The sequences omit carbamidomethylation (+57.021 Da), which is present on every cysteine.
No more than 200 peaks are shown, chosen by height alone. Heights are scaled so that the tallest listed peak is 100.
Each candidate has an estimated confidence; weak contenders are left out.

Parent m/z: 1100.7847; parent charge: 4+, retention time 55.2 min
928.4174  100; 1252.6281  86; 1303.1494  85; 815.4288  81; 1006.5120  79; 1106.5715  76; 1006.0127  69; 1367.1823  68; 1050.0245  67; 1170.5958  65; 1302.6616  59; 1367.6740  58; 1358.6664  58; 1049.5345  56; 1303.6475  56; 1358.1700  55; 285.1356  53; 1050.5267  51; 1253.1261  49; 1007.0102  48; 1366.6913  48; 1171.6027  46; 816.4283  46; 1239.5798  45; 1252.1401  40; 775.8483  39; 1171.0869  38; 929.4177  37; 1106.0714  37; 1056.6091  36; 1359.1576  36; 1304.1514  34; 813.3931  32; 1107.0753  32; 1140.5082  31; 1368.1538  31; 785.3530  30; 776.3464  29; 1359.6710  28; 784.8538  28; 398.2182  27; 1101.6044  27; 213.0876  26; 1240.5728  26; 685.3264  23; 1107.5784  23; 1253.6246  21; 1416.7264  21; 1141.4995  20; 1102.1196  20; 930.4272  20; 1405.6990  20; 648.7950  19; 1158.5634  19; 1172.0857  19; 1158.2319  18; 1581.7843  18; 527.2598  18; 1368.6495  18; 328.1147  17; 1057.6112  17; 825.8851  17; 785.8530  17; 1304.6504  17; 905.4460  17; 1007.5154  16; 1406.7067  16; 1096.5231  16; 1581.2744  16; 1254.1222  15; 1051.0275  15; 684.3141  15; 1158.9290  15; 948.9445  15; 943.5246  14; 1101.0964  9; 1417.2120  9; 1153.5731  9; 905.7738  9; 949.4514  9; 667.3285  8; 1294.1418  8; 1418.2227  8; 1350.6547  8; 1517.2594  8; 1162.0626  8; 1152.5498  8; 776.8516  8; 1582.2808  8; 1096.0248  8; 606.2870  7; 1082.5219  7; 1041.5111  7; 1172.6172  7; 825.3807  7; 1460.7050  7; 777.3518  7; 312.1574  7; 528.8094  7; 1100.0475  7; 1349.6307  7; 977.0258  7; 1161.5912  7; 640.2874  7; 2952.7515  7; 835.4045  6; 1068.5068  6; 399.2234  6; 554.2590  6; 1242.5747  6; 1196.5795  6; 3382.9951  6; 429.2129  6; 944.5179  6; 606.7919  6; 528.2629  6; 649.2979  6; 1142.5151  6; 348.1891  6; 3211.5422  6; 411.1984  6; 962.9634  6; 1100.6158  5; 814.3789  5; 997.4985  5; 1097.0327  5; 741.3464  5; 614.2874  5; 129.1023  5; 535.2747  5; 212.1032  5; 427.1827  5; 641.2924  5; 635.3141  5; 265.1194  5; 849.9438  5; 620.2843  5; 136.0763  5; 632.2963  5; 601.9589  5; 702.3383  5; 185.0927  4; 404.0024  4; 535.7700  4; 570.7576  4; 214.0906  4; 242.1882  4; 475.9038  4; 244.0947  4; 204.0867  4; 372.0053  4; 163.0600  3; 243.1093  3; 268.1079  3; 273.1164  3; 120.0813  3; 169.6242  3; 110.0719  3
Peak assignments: 348.19 -> y3, 815.43 -> y7, 943.52 -> y8, 1056.61 -> y9, 528.81 -> y9²⁺, 1006.01 -> y17²⁺, 1049.53 -> y18²⁺, 1106.07 -> y19²⁺, 1170.60 -> y20²⁺, 1252.14 -> y21²⁺, 1302.66 -> y22²⁺, 1366.69 -> y23²⁺, 285.14 -> b2, 398.22 -> b3, 527.26 -> b4, 614.29 -> b5, 685.33 -> b6, 813.39 -> b7, 928.42 -> b8, 1140.51 -> b10, 570.76 -> b10²⁺, 1239.58 -> b11, 620.28 -> b11²⁺, 648.80 -> b12²⁺, 684.31 -> b13²⁺, 741.35 -> b14²⁺, 784.85 -> b15²⁺, 948.94 -> b18²⁺, 129.10 -> y1-H2O, 905.45 -> y15-NH3²⁺, 997.50 -> y17-NH3²⁺, 1161.59 -> y20-H2O²⁺, 1162.06 -> y20-NH3²⁺, 1294.14 -> y22-NH3²⁺, 1358.17 -> y23-NH3²⁺, 667.33 -> b6-H2O, 640.29 -> b12-NH3²⁺, 1349.63 -> b13-H2O, 775.85 -> b15-H2O²⁺, 825.38 -> b16-H2O²⁺, 825.89 -> b16-NH3²⁺, 1096.02 -> prec-H2O⁴⁺, 185.09 -> internal SP, 213.09 -> internal DP, 242.19 -> internal LK, 243.11 -> internal GAN, 244.09 -> internal QD, 265.12 -> internal TY, 312.16 -> internal PDV, 328.11 -> internal DPD, 427.18 -> internal DPDV, 429.21 -> internal NSVQ, 554.26 -> internal PDVGAN, 110.07 -> H immonium, 120.08 -> F immonium, 136.08 -> Y immonium, 214.09 -> internal DP 13C, 399.22 -> b3 13C, 528.26 -> b4 13C, 649.30 -> b12²⁺ 13C, 776.35 -> b15-H2O²⁺ 13C, 776.85 -> b15-H2O²⁺ 13C2, 777.35 -> b15-H2O²⁺ 13C3, 785.35 -> b15²⁺ 13C, 785.85 -> b15²⁺ 13C2, 816.43 -> y7 13C, 929.42 -> b8 13C, 930.43 -> b8 13C2, 949.45 -> b18²⁺ 13C, 1006.51 -> y17²⁺ 13C, 1007.01 -> y17²⁺ 13C2, 1007.52 -> y17²⁺ 13C3, 1057.61 -> y9 13C, 1106.57 -> y19²⁺ 13C, 1107.08 -> y19²⁺ 13C2, 1107.58 -> y19²⁺ 13C3, 1240.57 -> b11 13C, 1358.67 -> y23-NH3²⁺ 13C, 1359.16 -> y23-NH3²⁺ 13C2, 1359.67 -> y23-NH3²⁺ 13C3, 1367.18 -> y23²⁺ 13C, 1367.67 -> y23²⁺ 13C2
Candidates:
  FHIESAQDPDVGANSVQTYELSPSEHFELDLKPLQENSK isolated at M+1, probable
Monoisotopic mass: 4398.0928 Da; Explained intensity: 64%; Protein match: Protocadherin alpha-C2 (PCDHAC2, Q9Y5I4); Protein's organism: Homo sapiens; Observed mass: 4399.110 Da (M+1 peak); Residues whose order the peaks leave open: F1-H2, P9-D10, P23-D30, P33-E36, N37-K39

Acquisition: The sample comes from Homo sapiens. The peptides come from proteins digested with trypsin. Frag. method: HCD.